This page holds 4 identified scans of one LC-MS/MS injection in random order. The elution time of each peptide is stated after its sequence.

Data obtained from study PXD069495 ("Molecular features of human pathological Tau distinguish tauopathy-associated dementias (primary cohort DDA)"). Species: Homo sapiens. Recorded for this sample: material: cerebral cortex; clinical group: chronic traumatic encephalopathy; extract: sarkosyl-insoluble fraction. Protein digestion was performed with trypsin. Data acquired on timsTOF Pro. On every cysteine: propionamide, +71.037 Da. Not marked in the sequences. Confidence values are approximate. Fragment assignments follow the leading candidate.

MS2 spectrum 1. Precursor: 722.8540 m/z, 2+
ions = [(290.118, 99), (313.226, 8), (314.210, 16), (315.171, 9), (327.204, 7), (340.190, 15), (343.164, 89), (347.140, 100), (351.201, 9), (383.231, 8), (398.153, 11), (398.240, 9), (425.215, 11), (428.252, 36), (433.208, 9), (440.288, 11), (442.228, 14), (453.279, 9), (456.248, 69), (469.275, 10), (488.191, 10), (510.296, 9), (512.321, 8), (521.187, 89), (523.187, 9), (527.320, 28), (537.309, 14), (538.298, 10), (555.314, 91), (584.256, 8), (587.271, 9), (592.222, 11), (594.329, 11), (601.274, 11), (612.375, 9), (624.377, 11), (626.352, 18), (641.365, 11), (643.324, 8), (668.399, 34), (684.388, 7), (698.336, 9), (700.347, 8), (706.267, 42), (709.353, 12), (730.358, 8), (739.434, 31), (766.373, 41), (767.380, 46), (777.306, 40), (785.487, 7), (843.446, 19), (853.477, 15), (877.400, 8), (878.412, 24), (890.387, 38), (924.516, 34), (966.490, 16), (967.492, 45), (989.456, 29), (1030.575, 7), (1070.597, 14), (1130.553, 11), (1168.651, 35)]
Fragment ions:
- y2 +PC, 290.12
- y3 +G, 347.14
- y4 +C, 521.19
- y5 +A, 592.22
- y6 +N, 706.27
- y7 +A, 777.31
- y8 +L, 890.39
- y9 +V, 989.46
- b4, 343.16
- b5 +I, 456.25
- b6 +V, 555.31
- b7 +L, 668.40
- b8 +A, 739.43
- b9 +N, 853.48
- b10 +A, 924.52
- b6-H2O, 537.31
- a5, 428.25
- a6, 527.32
- internal GGIV, 327.20
- internal VLAN, 398.24
Best candidate: DLGGIVLANACGPC (confidence 99%)
tR = 77.6 min

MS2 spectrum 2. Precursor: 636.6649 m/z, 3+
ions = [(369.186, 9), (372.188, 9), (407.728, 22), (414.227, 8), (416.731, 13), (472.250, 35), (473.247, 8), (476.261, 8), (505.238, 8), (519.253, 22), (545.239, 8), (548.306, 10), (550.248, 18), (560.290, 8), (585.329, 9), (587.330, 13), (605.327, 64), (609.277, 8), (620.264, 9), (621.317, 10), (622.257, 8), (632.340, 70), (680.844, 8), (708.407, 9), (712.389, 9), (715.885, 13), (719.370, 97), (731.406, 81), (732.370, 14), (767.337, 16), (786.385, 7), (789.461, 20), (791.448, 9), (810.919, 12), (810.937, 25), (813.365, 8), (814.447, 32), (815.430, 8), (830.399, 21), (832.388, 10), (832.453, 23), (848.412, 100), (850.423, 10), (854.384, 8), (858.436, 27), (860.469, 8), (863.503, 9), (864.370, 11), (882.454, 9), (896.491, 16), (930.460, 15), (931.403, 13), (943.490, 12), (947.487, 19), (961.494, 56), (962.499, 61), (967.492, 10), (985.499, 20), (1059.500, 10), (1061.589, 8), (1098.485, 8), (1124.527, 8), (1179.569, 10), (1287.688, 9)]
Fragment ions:
- y6, 548.31
- y7 +G, 605.33
- y8 +N, 719.37
- y9 +E, 848.41
- y10 +V, 947.49
- b4, 372.19
- b5 +F, 519.25
- b6 +L, 632.34
- b7 +V, 731.41
- b8 +T, 832.45
- b8++, 416.73
- b9 +E, 961.49
- b13++, 680.84
- y9-H2O, 830.40
- y10-NH3, 930.46
- y11-NH3, 1059.50
- b8-H2O, 814.45
- b8-NH3, 815.43
- b8-H2O++, 407.73
- b9-H2O, 943.49
- b9-H2O++, 472.25
- b9 isotope, 962.50
Best candidate: KGADFLVTEVENGGSLGSK (confidence 99%)
tR = 61.0 min

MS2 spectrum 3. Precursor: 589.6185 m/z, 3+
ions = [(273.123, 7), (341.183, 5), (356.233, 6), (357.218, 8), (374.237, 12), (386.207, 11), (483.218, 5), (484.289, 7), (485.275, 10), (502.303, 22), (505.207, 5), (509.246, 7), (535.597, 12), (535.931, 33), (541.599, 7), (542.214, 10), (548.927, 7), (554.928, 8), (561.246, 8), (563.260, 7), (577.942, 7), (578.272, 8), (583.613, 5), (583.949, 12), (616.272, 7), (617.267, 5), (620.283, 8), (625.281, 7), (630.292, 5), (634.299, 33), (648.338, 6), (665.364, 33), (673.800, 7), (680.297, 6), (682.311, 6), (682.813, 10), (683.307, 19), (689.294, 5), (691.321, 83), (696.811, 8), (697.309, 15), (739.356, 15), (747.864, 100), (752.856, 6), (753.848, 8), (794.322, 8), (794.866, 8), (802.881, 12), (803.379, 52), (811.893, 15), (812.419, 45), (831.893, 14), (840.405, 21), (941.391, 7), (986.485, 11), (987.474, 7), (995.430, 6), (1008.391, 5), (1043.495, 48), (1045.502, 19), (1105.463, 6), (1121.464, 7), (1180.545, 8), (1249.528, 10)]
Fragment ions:
- y3 +QVK, 374.24
- y4 +Q, 502.30
- y5 +Y, 665.36
- y6 +F, 812.42
- y7 +C, 986.49
- y8 +G, 1043.50
- y9 +H, 1180.55
- y10++ +S, 634.30
- y11++ +N, 691.32
- y12++ +L, 747.86
- y13++ +Q, 811.89
- y13+++, 541.60
- y14++ +G, 840.41
- b3 +SGQ, 273.12
- b4 +L, 386.21
- b12++, 697.31
- y3-NH3, 357.22
- y4-H2O, 484.29
- y4-NH3, 485.28
- y5-NH3, 648.34
- y10-H2O++, 625.28
- y11-H2O++, 682.31
- y11-NH3++, 682.81
- y12-NH3++, 739.36
- y13-H2O++, 802.88
- y13-NH3++, 803.38
- y14-NH3++, 831.89
- b5-NH3, 483.22
- prec-H2O+++, 583.61
- prec-NH3+++, 583.95
Best candidate: SGQLNSHGCFYQQVK (confidence 99%)
tR = 29.0 min

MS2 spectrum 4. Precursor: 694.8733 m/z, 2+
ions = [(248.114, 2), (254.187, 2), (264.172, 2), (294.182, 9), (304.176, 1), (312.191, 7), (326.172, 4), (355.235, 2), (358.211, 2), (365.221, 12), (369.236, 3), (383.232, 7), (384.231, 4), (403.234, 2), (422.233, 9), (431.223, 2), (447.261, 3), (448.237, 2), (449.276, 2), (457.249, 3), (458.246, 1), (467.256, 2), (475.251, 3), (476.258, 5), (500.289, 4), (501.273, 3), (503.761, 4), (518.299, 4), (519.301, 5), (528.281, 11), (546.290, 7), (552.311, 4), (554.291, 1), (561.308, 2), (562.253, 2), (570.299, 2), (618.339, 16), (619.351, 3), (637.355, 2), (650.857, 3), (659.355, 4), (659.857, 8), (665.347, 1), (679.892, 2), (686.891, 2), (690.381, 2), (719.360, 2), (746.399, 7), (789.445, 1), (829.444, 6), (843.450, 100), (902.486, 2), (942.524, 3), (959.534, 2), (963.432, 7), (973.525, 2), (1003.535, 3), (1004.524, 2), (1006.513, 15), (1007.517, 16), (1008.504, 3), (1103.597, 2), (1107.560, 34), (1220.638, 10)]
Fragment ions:
- y4, 448.24
- y5 +L, 561.31
- y6 +G, 618.34
- y7 +Q, 746.40
- y8 +P, 843.45
- y8++, 422.23
- y9 +Y, 1006.51
- y9++, 503.76
- y10 +T, 1107.56
- y10++, 554.29
- y11 +I, 1220.64
- y12++ +P, 659.36
- b4, 383.23
- b5 +Y, 546.29
- b3-H2O, 264.17
- b4-H2O, 365.22
- b5-H2O, 528.28
- a3, 254.19
- a4, 355.24
- a5, 518.30
- internal PIT-H2O, 294.18
- internal PIT, 312.19
- y9 isotope, 1007.52
Best candidate: APITYPQGLAMAR (confidence 99%)
tR = 56.2 min